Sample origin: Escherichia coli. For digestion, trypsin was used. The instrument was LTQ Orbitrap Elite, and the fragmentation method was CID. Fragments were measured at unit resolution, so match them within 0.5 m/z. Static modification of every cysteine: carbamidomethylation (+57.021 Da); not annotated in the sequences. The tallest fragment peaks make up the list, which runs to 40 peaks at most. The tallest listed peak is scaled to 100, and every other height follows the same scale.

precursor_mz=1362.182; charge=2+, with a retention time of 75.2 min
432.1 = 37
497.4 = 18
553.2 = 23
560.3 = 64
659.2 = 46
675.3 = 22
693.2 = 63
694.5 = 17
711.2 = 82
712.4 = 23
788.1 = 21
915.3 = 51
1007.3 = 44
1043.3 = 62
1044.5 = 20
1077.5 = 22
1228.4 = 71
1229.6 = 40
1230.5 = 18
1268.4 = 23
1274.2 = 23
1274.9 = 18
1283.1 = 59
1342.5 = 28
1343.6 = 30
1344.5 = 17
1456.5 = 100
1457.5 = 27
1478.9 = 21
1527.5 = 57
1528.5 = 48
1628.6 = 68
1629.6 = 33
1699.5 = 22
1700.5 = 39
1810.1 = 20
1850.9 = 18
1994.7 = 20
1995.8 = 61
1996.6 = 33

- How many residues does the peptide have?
  It contains 26 residues.

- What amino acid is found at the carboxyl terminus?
  Arginine, symbol R.

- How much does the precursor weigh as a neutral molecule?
  Applying (m/z − 1.00728) × 2 yields 2722.349 Da.

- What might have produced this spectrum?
  ASPVSLGVPSEATANNGQQQQVQEQR - 99%

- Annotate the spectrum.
  432.1 = y3, 560.3 = y4, 659.2 = y5, 693.2 = b8-H2O, 711.2 = b8, 712.4 = b8+i, 915.3 = y7, 1007.3 = y18(2+), 1043.3 = y8, 1044.5 = y8+i, 1077.5 = b12-H2O, 1228.4 = y10, 1274.2 = y24-H2O(2+), 1283.1 = y24(2+), 1342.5 = y11, 1456.5 = y12, 1457.5 = y12+i, 1527.5 = y13, 1528.5 = y13+i, 1628.6 = y14, 1629.6 = y14+i, 1699.5 = y15, 1994.7 = y18-H2O, 1995.8 = y18-NH3, 1996.6 = y18-NH3+i

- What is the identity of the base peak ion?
  The peak at m/z 1456.5 belongs to y12, i.e. the last 12 residues (NNGQQQQVQEQR), charge 1+.

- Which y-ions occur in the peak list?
  y3, y4, y5, y7, y8, y10, y11, y12, y13, y14, y15, y18 and y24.